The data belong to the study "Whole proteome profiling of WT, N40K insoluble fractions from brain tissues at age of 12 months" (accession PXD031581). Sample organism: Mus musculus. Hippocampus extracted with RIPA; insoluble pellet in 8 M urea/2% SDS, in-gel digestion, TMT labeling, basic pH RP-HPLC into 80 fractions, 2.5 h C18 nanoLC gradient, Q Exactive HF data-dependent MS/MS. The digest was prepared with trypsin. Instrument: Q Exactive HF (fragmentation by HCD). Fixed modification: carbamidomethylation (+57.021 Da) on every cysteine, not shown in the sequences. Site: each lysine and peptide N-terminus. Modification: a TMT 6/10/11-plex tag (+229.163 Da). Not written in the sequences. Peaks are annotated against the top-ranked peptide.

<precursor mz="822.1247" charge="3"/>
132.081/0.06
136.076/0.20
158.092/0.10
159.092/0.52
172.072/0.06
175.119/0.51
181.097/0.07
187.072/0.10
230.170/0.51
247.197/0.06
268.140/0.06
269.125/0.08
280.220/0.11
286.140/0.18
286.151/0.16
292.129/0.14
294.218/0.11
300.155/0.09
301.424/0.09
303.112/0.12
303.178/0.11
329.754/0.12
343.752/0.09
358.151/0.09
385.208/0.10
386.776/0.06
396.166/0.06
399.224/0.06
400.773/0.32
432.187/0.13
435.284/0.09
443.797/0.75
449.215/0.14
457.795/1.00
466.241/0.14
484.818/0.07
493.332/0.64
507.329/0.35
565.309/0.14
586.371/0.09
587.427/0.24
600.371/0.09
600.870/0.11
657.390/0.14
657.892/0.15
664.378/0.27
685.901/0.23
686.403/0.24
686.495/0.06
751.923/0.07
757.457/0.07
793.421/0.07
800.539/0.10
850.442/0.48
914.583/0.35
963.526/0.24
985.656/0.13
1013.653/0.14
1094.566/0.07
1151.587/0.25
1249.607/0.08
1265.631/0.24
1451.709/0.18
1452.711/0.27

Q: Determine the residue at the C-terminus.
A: Residue: arginine (R).

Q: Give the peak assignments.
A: 136.076 imm. Y, 158.092 y1-NH3, 159.092 imm. W, 172.072 internal NG, 175.119 y1, 187.072 internal GE, 230.170 intact tag, 286.140 internal GEV, 286.151 y2-NH3, 292.129 internal YQ, 294.218 b1²⁺, 300.155 internal IGE, 303.112 internal NGM, 303.178 y2, 343.752 b2²⁺, 358.151 internal WNG, 385.208 internal GEVV, 399.224 internal IGEV, 400.773 b3²⁺, 449.215 y3-NH3, 457.795 b4²⁺, 466.241 y3, 507.329 b5²⁺, 565.309 y4, 587.427 b1, 600.371 b6²⁺, 600.870 b6²⁺ 13C, 657.390 b7²⁺, 657.892 b7²⁺ 13C, 664.378 y5, 685.901 b8²⁺, 686.403 b8²⁺ 13C, 686.495 b2, 793.421 y6, 800.539 b3, 850.442 y7, 914.583 b4, 963.526 y8, 985.656 a5, 1013.653 b5, 1094.566 y9, 1151.587 y10, 1265.631 y11, 1451.709 y12, 1452.711 y12 13C

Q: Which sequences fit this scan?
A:
#1 KVNNVWNGMIGEVVYQR - 0.99

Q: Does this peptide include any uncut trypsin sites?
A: 1, namely after K1.

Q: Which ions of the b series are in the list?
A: b1, b2, b3, b4, b5, b6, b7 and b8.

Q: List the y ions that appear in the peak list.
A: y1, y2, y3, y4, y5, y6, y7, y8, y9, y10, y11 and y12.

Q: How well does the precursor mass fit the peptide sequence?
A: The deviation from the calculated m/z of 822.1227 is +2.4 ppm.